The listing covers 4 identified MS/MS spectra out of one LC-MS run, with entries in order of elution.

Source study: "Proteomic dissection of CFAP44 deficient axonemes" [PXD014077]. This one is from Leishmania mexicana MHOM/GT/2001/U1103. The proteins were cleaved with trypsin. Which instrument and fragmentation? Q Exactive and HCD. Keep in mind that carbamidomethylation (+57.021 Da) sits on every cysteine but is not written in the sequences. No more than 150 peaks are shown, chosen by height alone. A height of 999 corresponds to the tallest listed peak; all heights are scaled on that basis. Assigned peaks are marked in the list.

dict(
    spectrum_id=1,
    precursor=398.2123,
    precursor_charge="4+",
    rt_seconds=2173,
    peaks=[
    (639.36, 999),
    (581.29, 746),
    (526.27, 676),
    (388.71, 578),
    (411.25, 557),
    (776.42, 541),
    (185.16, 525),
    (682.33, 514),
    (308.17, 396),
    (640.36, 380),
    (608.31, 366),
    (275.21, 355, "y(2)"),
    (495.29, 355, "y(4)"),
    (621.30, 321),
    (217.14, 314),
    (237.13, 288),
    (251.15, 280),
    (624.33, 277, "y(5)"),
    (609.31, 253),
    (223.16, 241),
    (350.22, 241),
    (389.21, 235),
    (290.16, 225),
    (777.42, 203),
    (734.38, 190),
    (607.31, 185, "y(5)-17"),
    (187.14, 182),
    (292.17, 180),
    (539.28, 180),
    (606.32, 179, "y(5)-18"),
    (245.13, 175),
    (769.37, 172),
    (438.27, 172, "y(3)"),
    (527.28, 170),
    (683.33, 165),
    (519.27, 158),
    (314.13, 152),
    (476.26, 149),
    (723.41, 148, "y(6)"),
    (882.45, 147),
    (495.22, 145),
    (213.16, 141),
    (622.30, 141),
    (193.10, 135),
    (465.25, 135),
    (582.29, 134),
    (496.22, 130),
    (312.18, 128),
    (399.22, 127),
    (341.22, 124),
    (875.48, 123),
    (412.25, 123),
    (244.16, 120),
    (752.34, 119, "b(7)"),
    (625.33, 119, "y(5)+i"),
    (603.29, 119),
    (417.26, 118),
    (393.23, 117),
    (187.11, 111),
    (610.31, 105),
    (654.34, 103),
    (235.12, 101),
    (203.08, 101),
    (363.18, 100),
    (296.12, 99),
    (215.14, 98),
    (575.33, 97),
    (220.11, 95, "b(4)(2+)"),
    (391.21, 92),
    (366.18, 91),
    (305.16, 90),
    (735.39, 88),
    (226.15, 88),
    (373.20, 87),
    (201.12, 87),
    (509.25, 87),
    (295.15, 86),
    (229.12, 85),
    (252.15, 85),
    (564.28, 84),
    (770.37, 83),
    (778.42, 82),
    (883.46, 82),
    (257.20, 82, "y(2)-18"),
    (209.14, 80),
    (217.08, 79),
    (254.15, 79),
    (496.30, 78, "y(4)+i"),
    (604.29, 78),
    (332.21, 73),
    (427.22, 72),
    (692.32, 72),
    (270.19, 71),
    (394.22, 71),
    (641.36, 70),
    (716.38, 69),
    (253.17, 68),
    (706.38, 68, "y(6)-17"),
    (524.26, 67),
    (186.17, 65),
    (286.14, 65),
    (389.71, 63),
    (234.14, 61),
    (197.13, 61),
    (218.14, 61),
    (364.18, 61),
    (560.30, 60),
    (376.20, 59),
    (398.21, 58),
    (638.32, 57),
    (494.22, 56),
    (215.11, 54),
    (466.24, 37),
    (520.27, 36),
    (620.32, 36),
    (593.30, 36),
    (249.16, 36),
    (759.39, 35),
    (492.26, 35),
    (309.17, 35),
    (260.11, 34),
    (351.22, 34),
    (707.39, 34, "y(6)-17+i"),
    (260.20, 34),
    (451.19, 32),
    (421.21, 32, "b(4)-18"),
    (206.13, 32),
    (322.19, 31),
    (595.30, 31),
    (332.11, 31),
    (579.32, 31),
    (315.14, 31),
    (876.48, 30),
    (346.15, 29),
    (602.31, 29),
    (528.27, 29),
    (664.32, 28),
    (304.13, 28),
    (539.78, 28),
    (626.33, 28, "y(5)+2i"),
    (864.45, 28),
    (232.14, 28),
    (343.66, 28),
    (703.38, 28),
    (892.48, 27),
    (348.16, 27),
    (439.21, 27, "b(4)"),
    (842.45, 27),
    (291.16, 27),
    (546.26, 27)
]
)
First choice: MGLHPSEIVEGYKK with an M+2 precursor, probability 90%
Chemical formula: C71H114N18O21S | Explained intensity: 12% | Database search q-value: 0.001 | Neutral mass: 1588.820 Da (M+2 peak) | Order not fixed by the main ion series: M1-H4, P5-E7

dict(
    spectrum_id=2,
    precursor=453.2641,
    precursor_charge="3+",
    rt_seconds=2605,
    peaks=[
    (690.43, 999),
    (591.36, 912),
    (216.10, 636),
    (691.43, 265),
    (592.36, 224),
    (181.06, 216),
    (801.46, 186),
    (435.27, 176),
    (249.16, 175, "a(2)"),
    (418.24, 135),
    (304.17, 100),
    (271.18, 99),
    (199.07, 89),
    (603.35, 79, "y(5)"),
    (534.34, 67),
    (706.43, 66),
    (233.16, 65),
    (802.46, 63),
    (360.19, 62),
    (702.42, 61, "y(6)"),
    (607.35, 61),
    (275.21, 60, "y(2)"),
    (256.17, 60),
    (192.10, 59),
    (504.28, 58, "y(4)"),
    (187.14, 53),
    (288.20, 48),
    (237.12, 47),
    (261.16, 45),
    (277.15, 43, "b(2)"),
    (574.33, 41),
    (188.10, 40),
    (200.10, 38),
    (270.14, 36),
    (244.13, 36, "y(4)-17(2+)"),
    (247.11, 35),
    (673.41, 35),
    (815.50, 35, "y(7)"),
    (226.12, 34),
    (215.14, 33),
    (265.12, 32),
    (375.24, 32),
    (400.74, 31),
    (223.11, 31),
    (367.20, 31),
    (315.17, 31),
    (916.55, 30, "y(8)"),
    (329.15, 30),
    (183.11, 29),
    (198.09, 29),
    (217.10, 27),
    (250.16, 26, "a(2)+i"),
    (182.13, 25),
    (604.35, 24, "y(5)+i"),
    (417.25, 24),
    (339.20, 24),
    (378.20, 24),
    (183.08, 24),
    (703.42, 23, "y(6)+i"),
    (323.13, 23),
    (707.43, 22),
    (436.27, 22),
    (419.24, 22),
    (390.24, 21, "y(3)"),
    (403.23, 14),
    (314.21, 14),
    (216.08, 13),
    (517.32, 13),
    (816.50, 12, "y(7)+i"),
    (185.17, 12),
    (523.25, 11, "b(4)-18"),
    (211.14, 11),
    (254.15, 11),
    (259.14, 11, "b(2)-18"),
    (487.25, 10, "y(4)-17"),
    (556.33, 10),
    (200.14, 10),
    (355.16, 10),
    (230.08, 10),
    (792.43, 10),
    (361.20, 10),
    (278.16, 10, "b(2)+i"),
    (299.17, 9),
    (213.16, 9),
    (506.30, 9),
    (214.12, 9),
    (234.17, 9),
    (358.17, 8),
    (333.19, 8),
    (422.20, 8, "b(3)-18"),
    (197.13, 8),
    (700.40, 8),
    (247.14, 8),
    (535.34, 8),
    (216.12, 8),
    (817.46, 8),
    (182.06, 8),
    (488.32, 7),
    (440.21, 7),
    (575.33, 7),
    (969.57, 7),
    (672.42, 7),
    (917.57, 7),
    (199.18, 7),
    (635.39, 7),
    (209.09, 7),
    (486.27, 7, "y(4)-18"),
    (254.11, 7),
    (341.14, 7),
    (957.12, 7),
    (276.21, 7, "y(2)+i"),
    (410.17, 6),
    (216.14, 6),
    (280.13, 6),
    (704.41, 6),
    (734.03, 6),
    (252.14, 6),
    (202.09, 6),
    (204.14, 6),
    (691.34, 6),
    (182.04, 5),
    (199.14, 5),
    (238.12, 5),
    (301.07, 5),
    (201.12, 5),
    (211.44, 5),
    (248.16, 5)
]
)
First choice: YLYTLVVNDKK with an M+2 precursor, probability 90%
Chemical formula: C64H102N14O18 | Explained intensity: 11% | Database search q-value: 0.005 | Neutral mass: 1356.770 Da (M+2 peak) | Order not fixed by the main ion series: Y1-L2

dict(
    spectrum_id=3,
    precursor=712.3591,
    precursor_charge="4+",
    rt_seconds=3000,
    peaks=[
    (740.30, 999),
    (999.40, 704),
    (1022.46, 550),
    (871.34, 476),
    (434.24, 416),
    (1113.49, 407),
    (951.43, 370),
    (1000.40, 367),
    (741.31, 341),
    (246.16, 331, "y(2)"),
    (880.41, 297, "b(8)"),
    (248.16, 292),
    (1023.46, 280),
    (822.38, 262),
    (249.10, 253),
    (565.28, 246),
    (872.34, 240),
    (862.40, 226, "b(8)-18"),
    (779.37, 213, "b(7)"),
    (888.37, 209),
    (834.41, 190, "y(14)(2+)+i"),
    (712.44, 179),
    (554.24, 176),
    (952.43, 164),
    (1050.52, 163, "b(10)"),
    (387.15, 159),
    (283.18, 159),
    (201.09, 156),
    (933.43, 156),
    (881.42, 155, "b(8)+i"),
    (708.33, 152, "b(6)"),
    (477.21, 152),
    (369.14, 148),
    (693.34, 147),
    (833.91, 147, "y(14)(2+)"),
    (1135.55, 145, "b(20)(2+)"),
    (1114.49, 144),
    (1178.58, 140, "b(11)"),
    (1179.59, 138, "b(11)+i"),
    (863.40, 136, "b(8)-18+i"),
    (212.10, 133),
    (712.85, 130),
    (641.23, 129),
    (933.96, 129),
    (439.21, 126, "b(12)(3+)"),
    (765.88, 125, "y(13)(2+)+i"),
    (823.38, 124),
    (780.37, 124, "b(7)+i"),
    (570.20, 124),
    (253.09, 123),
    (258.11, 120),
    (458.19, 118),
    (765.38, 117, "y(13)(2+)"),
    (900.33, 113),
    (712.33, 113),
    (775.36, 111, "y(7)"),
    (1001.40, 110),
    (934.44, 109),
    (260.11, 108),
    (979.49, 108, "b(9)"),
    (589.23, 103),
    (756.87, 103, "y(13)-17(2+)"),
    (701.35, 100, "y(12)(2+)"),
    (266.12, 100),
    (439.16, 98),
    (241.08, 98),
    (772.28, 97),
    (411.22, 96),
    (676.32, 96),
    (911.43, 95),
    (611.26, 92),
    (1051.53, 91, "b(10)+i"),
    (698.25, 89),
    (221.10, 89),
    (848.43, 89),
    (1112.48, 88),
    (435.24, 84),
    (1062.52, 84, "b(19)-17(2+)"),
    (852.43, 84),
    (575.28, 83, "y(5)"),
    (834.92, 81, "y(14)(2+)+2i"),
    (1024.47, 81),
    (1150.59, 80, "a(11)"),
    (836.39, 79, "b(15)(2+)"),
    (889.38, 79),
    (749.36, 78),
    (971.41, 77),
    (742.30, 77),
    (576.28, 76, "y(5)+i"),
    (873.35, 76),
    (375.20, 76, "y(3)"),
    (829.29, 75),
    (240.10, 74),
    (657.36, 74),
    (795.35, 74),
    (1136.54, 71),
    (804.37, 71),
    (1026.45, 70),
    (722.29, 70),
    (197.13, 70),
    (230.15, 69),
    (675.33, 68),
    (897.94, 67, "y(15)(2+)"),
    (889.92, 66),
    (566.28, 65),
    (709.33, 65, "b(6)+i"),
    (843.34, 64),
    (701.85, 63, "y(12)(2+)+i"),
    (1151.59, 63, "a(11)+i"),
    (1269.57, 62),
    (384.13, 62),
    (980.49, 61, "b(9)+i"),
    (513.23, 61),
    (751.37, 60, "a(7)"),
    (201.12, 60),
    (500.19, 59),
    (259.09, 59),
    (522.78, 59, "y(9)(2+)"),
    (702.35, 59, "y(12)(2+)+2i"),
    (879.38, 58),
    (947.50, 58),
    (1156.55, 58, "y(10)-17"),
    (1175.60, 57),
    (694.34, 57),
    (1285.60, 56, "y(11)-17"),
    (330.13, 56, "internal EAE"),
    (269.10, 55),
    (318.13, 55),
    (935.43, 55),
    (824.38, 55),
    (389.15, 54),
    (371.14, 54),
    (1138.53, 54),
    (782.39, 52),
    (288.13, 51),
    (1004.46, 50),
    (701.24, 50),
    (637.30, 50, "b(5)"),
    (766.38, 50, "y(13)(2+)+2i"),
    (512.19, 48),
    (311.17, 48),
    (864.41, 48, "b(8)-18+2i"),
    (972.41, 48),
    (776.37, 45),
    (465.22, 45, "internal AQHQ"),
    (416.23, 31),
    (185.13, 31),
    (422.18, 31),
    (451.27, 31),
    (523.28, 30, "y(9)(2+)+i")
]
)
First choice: ERYSTAATVAQHQVEELRAEAEEAR with an M+2 precursor, probability 99%
Chemical formula: C118H190N38O44 | Explained intensity: 26% | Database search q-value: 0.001 | Neutral mass: 2845.407 Da (M+2 peak) | Order not fixed by the main ion series: E1-T5, V14-E15, L17-R18, A19-E20, A21-E22, A24-R25

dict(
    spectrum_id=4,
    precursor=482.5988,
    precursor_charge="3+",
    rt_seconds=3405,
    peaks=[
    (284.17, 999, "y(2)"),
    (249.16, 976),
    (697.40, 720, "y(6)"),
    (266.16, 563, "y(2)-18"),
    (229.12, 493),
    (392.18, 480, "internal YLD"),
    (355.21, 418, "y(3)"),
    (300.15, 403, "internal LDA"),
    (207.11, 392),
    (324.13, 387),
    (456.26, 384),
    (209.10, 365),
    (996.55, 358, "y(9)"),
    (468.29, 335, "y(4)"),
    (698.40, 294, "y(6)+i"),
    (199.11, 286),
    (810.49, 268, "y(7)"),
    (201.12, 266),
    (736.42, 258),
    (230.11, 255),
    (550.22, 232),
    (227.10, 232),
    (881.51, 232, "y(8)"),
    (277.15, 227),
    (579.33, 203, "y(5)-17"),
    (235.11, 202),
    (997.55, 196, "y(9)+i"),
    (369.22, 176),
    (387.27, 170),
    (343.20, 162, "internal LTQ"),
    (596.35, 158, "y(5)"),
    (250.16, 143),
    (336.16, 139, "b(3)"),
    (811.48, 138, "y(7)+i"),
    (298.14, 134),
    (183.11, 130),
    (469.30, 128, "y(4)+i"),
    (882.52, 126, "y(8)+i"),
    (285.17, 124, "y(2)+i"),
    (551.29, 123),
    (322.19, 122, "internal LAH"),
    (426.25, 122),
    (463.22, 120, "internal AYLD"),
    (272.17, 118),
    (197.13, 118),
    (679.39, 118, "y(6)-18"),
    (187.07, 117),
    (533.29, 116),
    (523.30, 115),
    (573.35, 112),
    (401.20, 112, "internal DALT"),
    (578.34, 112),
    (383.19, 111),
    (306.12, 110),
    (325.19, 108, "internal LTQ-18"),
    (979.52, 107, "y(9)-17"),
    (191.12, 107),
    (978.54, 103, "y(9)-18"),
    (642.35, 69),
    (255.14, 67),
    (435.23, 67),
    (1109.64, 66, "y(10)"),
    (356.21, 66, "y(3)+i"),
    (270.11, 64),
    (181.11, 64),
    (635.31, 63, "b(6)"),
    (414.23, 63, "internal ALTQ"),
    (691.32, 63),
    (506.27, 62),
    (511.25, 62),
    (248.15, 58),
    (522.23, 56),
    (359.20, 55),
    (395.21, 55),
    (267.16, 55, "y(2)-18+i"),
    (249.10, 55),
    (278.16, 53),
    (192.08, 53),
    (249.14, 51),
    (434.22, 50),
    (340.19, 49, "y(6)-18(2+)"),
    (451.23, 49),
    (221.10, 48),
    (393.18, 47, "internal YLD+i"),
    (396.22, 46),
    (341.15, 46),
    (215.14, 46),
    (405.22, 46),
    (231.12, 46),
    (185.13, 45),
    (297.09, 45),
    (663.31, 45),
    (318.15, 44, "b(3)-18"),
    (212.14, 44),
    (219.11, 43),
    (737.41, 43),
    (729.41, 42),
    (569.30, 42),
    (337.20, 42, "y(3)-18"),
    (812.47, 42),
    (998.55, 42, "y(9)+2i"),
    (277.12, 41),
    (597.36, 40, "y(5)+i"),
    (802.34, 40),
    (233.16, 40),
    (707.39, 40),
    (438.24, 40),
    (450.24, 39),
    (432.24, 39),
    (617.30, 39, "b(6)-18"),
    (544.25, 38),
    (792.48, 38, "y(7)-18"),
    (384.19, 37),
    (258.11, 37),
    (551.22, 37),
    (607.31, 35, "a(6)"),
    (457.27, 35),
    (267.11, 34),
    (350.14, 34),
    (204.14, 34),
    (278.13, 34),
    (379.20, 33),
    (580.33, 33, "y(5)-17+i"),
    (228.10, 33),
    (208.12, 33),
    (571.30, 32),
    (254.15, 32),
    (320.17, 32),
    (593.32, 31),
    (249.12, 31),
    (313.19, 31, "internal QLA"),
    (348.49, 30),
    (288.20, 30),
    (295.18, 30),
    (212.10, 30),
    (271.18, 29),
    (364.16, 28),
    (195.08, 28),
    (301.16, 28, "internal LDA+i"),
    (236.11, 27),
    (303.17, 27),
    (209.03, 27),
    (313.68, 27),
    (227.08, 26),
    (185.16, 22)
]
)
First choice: TAYLDALTQLAHK with an M+1 precursor, probability 99%
Chemical formula: C65H105N17O20 | Explained intensity: 44% | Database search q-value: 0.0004 | Neutral mass: 1444.775 Da (M+1 peak) | Order not fixed by the main ion series: T1-Y3, H12-K13